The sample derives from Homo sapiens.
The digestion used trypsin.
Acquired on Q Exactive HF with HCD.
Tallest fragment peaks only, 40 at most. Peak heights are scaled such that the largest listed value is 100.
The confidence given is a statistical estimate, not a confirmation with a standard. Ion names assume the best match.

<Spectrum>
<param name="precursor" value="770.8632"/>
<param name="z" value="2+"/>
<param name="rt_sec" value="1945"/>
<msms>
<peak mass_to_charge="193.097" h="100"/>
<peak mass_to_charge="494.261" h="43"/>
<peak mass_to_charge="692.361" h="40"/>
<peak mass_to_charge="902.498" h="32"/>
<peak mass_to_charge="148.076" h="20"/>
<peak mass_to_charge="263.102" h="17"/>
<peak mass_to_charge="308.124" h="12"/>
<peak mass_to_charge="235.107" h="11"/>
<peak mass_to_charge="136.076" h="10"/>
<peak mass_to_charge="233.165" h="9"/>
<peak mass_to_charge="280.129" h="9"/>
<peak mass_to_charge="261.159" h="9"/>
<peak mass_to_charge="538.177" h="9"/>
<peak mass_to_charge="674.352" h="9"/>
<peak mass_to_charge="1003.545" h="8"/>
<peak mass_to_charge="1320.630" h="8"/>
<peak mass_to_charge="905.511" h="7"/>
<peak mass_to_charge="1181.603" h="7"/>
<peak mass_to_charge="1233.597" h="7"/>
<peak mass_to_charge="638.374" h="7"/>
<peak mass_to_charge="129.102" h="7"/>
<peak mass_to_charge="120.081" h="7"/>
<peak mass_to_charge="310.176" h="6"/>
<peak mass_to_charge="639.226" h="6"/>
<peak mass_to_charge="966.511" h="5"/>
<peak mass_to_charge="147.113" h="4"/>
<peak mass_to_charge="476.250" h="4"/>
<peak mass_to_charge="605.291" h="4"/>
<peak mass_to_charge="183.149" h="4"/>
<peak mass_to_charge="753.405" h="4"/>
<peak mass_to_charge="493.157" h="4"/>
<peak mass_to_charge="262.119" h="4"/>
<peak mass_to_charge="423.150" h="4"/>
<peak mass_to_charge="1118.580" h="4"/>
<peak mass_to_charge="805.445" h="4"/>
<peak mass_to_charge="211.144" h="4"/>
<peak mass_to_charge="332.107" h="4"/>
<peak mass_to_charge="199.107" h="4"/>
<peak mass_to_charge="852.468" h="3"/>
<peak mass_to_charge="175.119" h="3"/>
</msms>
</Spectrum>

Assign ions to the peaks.
193.097 a1 | 494.261 y4 | 692.361 y6 | 902.498 y8 | 308.124 b2 | 136.076 imm Y | 280.129 a2 | 538.177 b4 | 674.352 y6-H2O | 1003.545 y9 | 1320.630 y12 | 1233.597 y11 | 129.102 y1-H2O | 310.176 y2 | 639.226 b5 | 147.113 y1 | 476.250 y4-H2O | 183.149 internal PL-CO | 423.150 b3 | 1118.580 y10 | 805.445 y7 | 211.144 internal PL | 332.107 internal DDT | 199.107 internal TP

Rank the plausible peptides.
[Carbamidomethyl]-YSDDTPLPTPSYK
Reliability: probable